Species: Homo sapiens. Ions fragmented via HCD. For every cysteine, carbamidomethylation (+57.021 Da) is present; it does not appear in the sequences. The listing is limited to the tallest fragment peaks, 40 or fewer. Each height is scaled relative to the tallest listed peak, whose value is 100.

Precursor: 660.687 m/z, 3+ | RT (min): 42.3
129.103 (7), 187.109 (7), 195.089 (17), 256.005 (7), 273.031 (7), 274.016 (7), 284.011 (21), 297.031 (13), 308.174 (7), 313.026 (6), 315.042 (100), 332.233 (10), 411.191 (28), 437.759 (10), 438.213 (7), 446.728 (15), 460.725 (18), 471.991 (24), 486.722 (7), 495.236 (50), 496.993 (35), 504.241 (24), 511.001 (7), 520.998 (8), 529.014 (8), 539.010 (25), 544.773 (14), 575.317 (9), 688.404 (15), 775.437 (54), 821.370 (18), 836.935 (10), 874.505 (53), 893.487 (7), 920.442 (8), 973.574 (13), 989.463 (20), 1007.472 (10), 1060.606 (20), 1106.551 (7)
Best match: GHIHFDNVSVVSLQDGKK (99%)
Modifications: none
Formula: C87H138N26O27
Theoretical neutral mass: 1979.0225 Da
Bonds covered: 10 of 17
Organism: Homo sapiens
Annotation:
y3+	332.233
y5+	575.317
y6+	688.404
y7+	775.437
y8+	874.505
y8++	437.759
y9+	973.574
y10+	1060.606
y15++	836.935
y16++	893.487
b2+	195.089
b3+	308.174
b7+	821.370
b7++	411.191
b8+	920.442
b8++	460.725
b9+	1007.472
b9++	504.241
b10+	1106.551
y1-H2O+	129.103
b9-H2O+	989.463
b9-H2O++	495.236
b10-H2O++	544.773
internal VS	187.109